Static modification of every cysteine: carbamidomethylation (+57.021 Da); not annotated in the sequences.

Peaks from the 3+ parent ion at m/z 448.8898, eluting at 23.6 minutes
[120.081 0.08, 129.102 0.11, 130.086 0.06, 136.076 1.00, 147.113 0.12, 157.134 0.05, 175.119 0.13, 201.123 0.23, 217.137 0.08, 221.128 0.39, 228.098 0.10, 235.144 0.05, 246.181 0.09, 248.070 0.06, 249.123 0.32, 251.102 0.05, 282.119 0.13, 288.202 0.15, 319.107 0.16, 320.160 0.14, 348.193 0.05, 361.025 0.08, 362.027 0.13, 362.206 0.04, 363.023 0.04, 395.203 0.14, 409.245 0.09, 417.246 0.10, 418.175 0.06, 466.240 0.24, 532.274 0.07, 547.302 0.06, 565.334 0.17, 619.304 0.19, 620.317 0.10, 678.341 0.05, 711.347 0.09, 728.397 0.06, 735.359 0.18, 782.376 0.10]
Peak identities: 136.08 is immonium Y, 175.12 is y1, 251.10 is internal-YS, 282.12 is b2, 288.20 is y2, 395.20 is b3, 417.25 is y3, 466.24 is b4, 532.27 is y4, 619.30 is y5
Potential peptides: {"[Carbamyl]-THLAPYSDELR": "good, 85%"}
Modified residues: carbamylation on the N-terminus | Chemical formula: C58H89N17O20 | Calculated mass: 1343.6470 Da | Intensity explained: 40% | Backbone bonds with an ion: 8 of 10 | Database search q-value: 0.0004 | Source protein: Apolipoprotein A-I (APOA1, P02647) | Precursor neutral mass: 1343.648 Da | Order not shown by the fragments: T1-H2, P5-Y6

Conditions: organism=Homo sapiens. Sample conditions: material: serum; clinical group: HLA-conferred type 1 diabetes risk; time: time of delivery. For digestion, trypsin was used. Note that the data were acquired on Q Exactive HF with HCD fragmentation.